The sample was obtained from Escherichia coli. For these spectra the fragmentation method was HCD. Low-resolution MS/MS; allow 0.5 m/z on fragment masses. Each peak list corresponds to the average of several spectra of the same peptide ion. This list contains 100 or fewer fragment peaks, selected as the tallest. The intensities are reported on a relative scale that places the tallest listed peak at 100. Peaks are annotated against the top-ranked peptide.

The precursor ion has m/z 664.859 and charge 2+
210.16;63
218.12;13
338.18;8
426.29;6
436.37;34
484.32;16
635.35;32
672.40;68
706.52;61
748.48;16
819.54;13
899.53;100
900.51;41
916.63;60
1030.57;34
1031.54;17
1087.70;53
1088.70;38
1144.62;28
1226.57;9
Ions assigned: y6 672.40, y8 +VQ 899.53, y9 +M 1030.57, y10 +N 1144.62, y8 iso1 900.51, y9 iso1 1031.54
Possible identities:
* LANMVQAAQNLR (prob. 90%)
Mods: none
Source protein: 5-methyltetrahydropteroyltriglutamate--homocysteine methyltransferase (metE, P25665)
Species: Escherichia coli